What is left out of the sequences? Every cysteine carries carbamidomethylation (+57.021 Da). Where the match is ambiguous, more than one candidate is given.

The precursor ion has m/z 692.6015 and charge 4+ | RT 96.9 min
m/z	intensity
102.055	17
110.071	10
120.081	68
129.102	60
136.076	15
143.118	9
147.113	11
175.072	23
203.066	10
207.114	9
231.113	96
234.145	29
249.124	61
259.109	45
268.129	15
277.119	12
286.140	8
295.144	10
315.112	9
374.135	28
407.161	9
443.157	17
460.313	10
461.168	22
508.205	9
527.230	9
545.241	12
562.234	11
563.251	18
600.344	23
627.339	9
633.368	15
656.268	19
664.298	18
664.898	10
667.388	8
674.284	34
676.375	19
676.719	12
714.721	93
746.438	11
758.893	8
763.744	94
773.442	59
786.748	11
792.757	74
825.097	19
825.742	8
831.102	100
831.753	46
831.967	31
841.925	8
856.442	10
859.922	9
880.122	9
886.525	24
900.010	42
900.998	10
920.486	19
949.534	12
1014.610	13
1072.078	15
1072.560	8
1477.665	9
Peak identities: 147.113: y1; 234.145: y2; 460.313: y4; 773.442: y7; 886.525: y8; 1014.610: y9; 664.898: y13++; 746.438: y14++; 900.010: y17++; 600.344: y17+++; 949.534: y18++; 633.368: y18+++; 714.721: y20+++; 763.744: y21+++; 792.757: y22+++; 831.102: y23+++; 880.122: y24+++; 277.119: b2; 129.102: y1-H2O; 259.109: b2-H2O; 374.135: b3-H2O; 461.168: b4-H2O; 102.055: a1; 249.124: a2; 175.072: DS-CO internal; 203.066: DS internal; 627.339: PTDIIS internal; 110.071: imm(H); 120.081: imm(F); 136.076: imm(Y)
Match: EFDSFDEVHGLYSGGIKLPTDIISK (secure)
Elemental formula: C126H191N29O41 | Calculated monoisotopic mass: 2766.3752 Da | Mass error: +0.6 ppm | Matched intensity: 64% | Cleavages seen: 15 of 24 | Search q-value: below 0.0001 | Stretches of unproven order: D6-E7, H9-L11, S13-I16, P19-D21

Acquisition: Experimental condition: material: tempeh; extract: SDS lysate, S-Trap tryptic peptides. Cleaved with trypsin. Instrument and fragmentation method: Orbitrap Exploris 480, HCD.